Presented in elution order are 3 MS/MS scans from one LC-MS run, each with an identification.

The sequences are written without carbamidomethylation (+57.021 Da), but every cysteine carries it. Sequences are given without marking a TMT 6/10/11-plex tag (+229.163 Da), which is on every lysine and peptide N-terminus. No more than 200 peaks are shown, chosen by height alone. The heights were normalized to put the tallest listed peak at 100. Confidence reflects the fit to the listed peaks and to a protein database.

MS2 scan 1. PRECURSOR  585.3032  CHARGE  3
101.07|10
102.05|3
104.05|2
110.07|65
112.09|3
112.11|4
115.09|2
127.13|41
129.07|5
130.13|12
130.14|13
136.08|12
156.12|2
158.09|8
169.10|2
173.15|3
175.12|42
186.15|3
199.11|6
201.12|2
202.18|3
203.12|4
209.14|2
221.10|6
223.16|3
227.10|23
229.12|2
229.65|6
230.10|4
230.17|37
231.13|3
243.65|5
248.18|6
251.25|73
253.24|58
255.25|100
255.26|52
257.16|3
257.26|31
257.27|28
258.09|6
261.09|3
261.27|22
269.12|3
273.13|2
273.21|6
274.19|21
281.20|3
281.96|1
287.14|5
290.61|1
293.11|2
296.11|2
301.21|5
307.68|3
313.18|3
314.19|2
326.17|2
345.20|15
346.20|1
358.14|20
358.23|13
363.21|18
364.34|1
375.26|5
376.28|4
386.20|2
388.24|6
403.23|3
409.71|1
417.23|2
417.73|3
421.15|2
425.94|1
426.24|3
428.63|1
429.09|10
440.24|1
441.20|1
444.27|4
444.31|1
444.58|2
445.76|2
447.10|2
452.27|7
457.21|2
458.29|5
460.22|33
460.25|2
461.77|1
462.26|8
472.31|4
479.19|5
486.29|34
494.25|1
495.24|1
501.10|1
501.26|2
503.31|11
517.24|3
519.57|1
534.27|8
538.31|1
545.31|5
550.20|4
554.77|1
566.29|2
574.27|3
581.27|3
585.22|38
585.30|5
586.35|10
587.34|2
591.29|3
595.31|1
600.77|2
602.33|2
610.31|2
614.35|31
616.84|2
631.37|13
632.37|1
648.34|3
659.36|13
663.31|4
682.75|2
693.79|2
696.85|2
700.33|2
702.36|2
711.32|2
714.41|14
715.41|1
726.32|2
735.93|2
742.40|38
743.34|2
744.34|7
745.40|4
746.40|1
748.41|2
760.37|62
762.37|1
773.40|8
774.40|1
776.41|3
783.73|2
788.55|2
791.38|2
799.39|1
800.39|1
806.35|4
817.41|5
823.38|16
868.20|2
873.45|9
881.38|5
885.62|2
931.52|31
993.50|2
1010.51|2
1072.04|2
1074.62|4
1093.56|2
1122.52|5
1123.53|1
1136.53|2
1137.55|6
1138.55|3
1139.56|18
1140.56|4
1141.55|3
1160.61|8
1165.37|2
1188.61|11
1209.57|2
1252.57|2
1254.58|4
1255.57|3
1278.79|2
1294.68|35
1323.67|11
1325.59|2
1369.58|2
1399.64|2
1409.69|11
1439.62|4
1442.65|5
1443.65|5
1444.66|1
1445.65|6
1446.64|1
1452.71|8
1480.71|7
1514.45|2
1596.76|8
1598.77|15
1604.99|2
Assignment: DN[Deamidated]GGKPCYEVR (confident, 99%)
Matched peaks: 102.05 immonium E, 112.09 immonium R-NH3, 127.13 tag reporter, 130.13 tag reporter, 130.14 tag reporter, 136.08 immonium Y, 158.09 y1-NH3+, 175.12 y1+, 230.17 whole tag, 257.16 y2-NH3+, 274.19 y2+, 345.20 b1+, 346.20 b1+ isotope, 386.20 y3-NH3+, 403.23 y3+, 460.22 b2+, 517.24 b3+, 566.29 y4+, 574.27 b4+, 585.30 precursor+++, 696.85 y10-NH3++, 726.32 y5+, 806.35 y6-NH3+, 823.38 y6+, 931.52 b5+, 1160.61 a7+, 1188.61 b7+, 1294.68 y9+, 1409.69 y10+, 1452.71 a9+, 1480.71 b9+

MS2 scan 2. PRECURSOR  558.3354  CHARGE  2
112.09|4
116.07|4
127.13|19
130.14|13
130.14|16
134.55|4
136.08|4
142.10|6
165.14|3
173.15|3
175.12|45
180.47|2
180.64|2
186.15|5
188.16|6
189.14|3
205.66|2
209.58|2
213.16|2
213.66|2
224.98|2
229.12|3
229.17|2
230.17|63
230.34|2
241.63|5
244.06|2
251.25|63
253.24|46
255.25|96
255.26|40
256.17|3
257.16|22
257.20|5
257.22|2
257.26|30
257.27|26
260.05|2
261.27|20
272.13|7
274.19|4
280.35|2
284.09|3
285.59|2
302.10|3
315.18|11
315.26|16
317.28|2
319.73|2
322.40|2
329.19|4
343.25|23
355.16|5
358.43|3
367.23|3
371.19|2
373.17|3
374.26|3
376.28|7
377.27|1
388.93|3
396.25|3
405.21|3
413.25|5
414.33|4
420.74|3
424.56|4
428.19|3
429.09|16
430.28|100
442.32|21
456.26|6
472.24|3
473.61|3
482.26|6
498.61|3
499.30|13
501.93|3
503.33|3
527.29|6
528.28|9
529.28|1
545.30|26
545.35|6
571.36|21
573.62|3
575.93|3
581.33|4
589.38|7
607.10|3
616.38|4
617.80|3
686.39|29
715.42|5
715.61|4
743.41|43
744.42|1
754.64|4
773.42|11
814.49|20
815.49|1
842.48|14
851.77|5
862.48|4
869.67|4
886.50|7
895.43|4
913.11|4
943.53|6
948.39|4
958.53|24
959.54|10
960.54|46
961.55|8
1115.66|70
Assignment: LVEN[Deamidated]GVVR (confident, 99%)
Matched peaks: 112.09 immonium R-NH3, 127.13 tag reporter, 130.14 tag reporter, 130.14 tag reporter, 175.12 y1+, 230.17 whole tag, 256.17 internal GVV, 257.16 y2-NH3+, 272.13 internal N[Deamidated]GV, 274.19 y2+, 284.09 internal EN[Deamidated]G-H2O, 302.10 internal EN[Deamidated]G, 315.26 a1+, 343.25 b1+, 371.19 internal N[Deamidated]GVV, 413.25 y4-NH3+, 414.33 a2+, 430.28 y4+, 442.32 b2+, 528.28 y5-NH3+, 529.28 y5-NH3+ isotope, 545.30 y5+, 571.36 b3+, 686.39 b4+, 715.42 a5+, 743.41 b5+, 744.42 b5+ isotope, 773.42 y7+, 814.49 a6+, 815.49 a6+ isotope, 842.48 b6+, 1115.66 precursor+

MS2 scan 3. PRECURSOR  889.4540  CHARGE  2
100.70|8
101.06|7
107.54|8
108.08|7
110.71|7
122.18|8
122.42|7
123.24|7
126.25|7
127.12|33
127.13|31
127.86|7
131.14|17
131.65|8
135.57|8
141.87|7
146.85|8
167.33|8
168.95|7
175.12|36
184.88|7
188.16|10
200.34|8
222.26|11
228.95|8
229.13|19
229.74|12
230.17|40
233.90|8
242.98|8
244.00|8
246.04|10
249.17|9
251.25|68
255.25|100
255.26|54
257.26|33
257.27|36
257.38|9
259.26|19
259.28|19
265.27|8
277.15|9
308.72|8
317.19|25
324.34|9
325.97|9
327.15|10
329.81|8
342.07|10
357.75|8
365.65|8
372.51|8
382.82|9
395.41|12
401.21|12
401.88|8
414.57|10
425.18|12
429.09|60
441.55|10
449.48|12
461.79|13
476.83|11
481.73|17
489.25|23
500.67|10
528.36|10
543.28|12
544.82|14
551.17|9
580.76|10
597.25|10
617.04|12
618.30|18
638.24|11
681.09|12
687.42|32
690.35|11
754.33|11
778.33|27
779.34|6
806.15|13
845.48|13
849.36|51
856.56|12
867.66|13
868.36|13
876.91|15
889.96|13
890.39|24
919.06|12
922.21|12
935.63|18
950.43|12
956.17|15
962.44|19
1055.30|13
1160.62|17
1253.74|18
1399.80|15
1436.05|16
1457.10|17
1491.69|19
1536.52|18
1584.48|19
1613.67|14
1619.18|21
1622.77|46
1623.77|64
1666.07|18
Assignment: GSDECAIESIAVAAR (confident, 99%)
Matched peaks: 127.12 tag reporter, 127.13 tag reporter, 131.14 tag reporter, 175.12 y1+, 229.13 y2-NH3+, 230.17 whole tag, 317.19 y3+, 489.25 b3+, 618.30 b4+, 687.42 y7+, 778.33 b5+, 779.34 b5+ isotope, 849.36 b6+, 962.44 b7+, 1160.62 y11+

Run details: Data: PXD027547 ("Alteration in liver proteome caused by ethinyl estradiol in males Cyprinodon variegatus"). In terms of species, the sample is from Cyprinodon variegatus. Experimental condition: run type: fraction series; material: liver; sex: male; TMT mix: 5 ethinyl estradiol 100 ng/L pools and 5 solvent control (DMSO) pools; time: 7 days exposure. Protease used: trypsin. Instrument = LTQ Orbitrap Elite.